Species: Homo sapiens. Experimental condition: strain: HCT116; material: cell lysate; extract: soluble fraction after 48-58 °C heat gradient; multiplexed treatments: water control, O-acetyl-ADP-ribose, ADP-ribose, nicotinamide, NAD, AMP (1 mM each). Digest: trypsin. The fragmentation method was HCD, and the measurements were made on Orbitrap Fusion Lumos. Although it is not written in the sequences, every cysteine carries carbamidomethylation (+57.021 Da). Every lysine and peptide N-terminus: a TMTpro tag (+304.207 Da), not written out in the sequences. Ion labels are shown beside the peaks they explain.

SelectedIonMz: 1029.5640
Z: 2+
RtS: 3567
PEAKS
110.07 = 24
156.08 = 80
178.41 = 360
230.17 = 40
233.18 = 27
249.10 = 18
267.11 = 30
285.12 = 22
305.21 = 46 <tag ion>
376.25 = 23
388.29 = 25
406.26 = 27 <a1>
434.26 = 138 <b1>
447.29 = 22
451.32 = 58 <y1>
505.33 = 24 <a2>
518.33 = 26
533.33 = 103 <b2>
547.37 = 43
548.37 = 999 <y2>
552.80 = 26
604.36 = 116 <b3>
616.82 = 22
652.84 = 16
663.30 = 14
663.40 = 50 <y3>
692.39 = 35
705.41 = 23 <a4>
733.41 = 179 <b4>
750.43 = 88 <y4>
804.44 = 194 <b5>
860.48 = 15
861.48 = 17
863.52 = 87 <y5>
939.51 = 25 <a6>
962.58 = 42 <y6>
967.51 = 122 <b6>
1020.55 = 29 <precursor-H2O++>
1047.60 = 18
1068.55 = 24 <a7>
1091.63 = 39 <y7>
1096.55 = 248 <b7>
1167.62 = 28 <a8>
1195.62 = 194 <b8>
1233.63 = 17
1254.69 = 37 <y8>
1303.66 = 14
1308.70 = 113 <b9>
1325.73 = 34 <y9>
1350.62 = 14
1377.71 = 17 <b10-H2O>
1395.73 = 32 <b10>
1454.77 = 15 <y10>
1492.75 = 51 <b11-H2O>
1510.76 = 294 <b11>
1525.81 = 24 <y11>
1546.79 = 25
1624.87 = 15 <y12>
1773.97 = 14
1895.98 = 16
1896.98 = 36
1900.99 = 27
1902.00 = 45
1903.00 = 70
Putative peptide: EVAEAYEVLSDPK
How sure: near certain, 99%
Modified residues: only the fixed ones
Precursor mass error: -2.1 ppm
Backbone bonds with an ion: 12 of 12
From protein: DnaJ homolog subfamily B member 4 (DNAJB4, Q9UDY4)
Protein positions: 47-59
Species: Homo sapiens
Observed mass: 2057.113 Da